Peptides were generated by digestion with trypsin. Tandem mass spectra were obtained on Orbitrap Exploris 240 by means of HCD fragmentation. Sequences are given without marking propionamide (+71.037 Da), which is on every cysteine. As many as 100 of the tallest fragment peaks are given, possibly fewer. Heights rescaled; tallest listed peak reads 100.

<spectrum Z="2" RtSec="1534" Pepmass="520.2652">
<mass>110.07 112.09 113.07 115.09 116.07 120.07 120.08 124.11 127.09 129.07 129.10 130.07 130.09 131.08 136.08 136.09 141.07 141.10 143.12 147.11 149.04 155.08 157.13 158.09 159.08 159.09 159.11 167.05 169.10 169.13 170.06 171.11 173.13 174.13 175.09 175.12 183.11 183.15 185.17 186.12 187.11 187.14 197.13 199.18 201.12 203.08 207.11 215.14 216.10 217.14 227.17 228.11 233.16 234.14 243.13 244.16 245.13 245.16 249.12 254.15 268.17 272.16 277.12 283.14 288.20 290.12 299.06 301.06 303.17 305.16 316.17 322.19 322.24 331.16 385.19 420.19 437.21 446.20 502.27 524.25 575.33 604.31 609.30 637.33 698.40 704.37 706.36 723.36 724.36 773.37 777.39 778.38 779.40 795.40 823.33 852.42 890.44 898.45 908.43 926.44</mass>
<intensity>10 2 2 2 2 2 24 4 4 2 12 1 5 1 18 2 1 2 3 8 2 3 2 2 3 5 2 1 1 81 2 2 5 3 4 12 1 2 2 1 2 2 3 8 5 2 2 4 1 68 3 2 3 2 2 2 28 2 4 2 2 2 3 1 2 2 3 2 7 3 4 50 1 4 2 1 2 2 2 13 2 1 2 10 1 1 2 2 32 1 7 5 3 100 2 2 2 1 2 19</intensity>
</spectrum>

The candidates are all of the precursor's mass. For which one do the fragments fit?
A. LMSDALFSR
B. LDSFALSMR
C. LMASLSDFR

Chosen: C (LMASLSDFR).

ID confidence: 0.99
Peaks accounted for:
112.09 → imm R-NH3
120.08 → imm F
131.08 → AS-CO internal
141.07 → AS-H2O internal
158.09 → y1-NH3
159.08 → AS internal
173.13 → SL-CO internal
175.09 → MA-CO internal
175.12 → y1
183.11 → SL-H2O internal
201.12 → SL internal
203.08 → MA internal
217.14 → a2
245.13 → b2
290.12 → MAS internal
305.16 → y2-NH3
316.17 → b3
322.19 → y2
385.19 → b4-H2O
420.19 → y3-NH3
437.21 → y3
524.25 → y4
637.33 → y5
724.36 → y6
777.39 → y7-H2O
778.38 → y7-NH3
795.40 → y7
908.43 → y8-H2O
926.44 → y8